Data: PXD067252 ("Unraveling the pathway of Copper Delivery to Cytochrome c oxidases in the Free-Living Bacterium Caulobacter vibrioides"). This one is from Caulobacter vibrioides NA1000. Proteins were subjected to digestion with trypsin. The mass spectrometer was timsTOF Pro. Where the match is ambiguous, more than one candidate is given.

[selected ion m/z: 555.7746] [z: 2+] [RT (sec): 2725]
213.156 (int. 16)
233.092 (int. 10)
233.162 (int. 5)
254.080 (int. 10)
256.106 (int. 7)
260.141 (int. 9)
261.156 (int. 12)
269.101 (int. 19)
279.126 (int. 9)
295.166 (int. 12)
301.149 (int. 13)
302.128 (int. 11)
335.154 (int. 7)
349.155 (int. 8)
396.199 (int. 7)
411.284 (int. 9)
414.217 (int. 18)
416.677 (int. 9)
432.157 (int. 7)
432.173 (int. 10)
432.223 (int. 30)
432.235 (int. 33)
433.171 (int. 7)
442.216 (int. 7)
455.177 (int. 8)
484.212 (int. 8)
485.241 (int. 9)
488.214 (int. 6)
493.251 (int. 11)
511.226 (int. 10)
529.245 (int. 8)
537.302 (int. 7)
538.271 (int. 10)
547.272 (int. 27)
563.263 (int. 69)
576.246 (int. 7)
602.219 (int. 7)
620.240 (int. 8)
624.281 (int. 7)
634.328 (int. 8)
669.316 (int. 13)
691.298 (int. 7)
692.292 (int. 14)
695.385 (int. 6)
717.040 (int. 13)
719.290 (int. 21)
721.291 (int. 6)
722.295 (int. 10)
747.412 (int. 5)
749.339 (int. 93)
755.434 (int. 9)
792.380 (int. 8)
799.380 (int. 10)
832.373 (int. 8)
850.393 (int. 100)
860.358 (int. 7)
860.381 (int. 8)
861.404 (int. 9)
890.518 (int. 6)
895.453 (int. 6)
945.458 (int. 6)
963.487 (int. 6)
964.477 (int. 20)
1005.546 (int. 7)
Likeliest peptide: FLTWMHYL
Conf.: secure, 99%
Mods: none
Molecular formula: C56H75N11O11S
Calculated monoisotopic mass: 1109.5368 Da
Precursor error: -2.0 ppm
Matched intensity: 41%
Bonds covered: 6 of 7
Protein: Cytochrome P450 CypX (CCNA_00995, A0A0H3C733)
Organism: Caulobacter vibrioides
Precursor neutral mass: 1109.535 Da
Peak annotations: 233.162 is a2, 261.156 is b2, 295.166 is y2, 432.223 is y3, 547.272 is parent-NH3(2+), 563.263 is y4, 749.339 is y5, 832.373 is y6-H2O, 850.393 is y6, 945.458 is y7-H2O, 963.487 is y7